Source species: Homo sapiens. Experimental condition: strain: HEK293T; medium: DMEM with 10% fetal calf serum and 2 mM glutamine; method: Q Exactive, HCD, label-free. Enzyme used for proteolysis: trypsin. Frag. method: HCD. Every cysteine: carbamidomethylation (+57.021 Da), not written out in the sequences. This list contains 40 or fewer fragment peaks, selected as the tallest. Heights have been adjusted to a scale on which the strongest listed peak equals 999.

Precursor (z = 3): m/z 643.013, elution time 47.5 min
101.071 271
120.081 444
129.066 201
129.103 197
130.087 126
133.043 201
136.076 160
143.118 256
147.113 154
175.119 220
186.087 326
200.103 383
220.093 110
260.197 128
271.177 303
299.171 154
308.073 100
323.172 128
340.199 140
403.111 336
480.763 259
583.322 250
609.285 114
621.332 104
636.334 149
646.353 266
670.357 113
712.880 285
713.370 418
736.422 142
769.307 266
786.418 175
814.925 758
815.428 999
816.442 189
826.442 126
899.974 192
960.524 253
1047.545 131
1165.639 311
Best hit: GAGLGFSTAPNKIFYIDR
Assignment confidence: good
PTMs: none
Chemical formula: C89H135N23O25
Calculated mass: 1925.9999 Da
Organism: Homo sapiens
Neutral mass: 1926.017 Da
Order not fixed by the main ion series: G1-A2, S7-A9, P10-K12, I13-D17
Peak assignments: 175.12 is y1, 826.44 is y6, 1165.64 is y9, 583.32 is y9^2+, 712.88 is y12^2+, 786.42 is y13^2+, 814.93 is y14^2+, 899.97 is y16^2+, 129.07 is b2, 186.09 is b3, 299.17 is b4, 101.07 is a2, 271.18 is a4, 340.20 is internal PNK, 120.08 is Imm-F, 136.08 is Imm-Y, 815.43 is y14^2+ isotope